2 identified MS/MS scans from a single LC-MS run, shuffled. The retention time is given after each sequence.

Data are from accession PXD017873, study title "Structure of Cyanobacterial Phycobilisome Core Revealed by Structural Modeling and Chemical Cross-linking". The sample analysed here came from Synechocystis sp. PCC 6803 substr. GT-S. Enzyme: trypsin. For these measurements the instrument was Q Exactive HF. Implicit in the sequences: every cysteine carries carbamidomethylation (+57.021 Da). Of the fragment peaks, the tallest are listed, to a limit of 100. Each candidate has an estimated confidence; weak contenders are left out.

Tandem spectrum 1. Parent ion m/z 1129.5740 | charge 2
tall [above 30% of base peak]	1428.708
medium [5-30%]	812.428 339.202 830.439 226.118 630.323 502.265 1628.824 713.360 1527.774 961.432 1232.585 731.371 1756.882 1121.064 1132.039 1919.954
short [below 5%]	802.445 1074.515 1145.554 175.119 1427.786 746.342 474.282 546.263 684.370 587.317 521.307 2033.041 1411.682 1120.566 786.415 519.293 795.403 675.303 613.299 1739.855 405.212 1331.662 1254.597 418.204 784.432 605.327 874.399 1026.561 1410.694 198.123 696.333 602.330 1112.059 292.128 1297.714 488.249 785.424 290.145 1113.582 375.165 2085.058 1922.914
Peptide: PQLYQTVPVSAISQAEQQDR (prob. 99%)
Peak annotations:
- y1, 175.119
- y2, 290.145
- y3, 418.204
- y4, 546.263
- y5, 675.303
- y6, 746.342
- y7, 874.399
- y8, 961.432
- y9, 1074.515
- y10, 1145.554
- y11, 1232.585
- y12, 1331.662
- y13, 1428.708
- y14, 1527.774
- y15, 1628.824
- y16, 1756.882
- y17, 1919.954
- y18, 2033.041
- b2, 226.118
- b3, 339.202
- b4, 502.265
- b5, 630.323
- b6, 731.371
- b7, 830.439
- b9, 1026.561
- b10, 1113.582
- b12, 1297.714
- y13-H2O, 1410.694
- y13-NH3, 1411.682
- y16-NH3, 1739.855
- b5-NH3, 613.299
- b6-H2O, 713.360
- b7-H2O, 812.428
- a2, 198.123
- a5, 602.330
- a7, 802.445
- parent-H2O++, 1120.566
- parent-NH3++, 1121.064
- YQ internal, 292.128
- QLY internal, 405.212
Elution time: 58.0 minutes

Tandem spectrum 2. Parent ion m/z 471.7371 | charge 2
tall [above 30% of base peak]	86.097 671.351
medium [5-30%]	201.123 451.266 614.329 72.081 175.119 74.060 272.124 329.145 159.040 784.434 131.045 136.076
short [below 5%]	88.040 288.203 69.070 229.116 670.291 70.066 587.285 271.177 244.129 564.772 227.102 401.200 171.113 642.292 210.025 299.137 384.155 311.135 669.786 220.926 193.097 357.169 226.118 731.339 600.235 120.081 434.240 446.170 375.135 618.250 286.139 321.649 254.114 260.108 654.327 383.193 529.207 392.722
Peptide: (+43.01)-DIGYYLR (prob. 85%)
Peak annotations:
- y1, 175.119
- y2, 288.203
- y3, 451.266
- y4, 614.329
- y5, 671.351
- y6, 784.434
- y6++, 392.722
- b1, 159.040
- b2, 272.124
- b3, 329.145
- y2-NH3, 271.177
- y3-NH3, 434.240
- y5-NH3, 654.327
- b2-H2O, 254.114
- b3-H2O, 311.135
- a1, 131.045
- a2, 244.129
- IG internal, 171.113
- GYY internal, 384.155
- immonium L/I, 86.097
- immonium D, 88.040
- immonium Y, 136.076
Elution time: 60.1 minutes